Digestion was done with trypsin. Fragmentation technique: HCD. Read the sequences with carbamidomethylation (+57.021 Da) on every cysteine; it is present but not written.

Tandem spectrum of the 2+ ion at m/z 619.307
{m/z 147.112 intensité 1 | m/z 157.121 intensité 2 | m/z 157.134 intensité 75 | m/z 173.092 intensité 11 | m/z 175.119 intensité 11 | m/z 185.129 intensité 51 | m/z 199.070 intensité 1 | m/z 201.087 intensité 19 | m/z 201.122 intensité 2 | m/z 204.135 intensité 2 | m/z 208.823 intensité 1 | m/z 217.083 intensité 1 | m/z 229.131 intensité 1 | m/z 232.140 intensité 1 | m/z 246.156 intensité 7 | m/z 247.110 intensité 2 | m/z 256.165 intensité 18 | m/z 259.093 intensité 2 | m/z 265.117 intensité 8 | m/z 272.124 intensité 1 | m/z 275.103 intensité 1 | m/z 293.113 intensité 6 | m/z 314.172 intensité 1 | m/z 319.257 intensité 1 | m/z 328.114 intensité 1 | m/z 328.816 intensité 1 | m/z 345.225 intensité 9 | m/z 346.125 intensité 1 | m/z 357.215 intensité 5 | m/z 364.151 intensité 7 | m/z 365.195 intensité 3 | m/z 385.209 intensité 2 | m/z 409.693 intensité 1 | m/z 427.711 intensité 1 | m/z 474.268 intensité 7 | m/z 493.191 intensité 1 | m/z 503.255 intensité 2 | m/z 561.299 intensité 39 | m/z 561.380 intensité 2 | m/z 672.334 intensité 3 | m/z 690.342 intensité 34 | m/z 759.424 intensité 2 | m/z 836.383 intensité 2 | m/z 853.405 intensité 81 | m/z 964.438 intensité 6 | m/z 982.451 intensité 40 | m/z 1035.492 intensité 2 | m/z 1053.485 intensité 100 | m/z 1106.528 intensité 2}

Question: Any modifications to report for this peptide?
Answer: Modifications to report: none.

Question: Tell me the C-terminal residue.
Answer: Arginine (R).

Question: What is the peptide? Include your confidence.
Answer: AIAEYESEVAR
ID confidence: 99%

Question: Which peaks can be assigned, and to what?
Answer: 157.134 is a2; 173.092 is internal-AE-CO; 175.119 is y1; 185.129 is b2; 199.070 is internal-ES-H2O; 201.087 is internal-AE; 217.083 is internal-ES; 229.131 is y2-NH3; 246.156 is y2; 256.165 is b3; 265.117 is internal-EY-CO; 275.103 is internal-EY-H2O; 293.113 is internal-EY; 314.172 is internal-IAE; 328.114 is internal-ESE-H2O; 345.225 is y3; 346.125 is internal-ESE; 357.215 is a4; 364.151 is internal-AEY; 385.209 is b4; 474.268 is y4; 493.191 is internal-AEYE; 561.299 is y5; 672.334 is y6-H2O; 690.342 is y6; 836.383 is y7-NH3; 853.405 is y7; 964.438 is y8-H2O; 982.451 is y8; 1053.485 is y9

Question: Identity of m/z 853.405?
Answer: m/z 853.405 is labelled y7, which refers to the last 7 residues (YESEVAR), charge 1+.

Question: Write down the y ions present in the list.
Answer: y1, y2, y3, y4, y5, y6, y7, y8 and y9.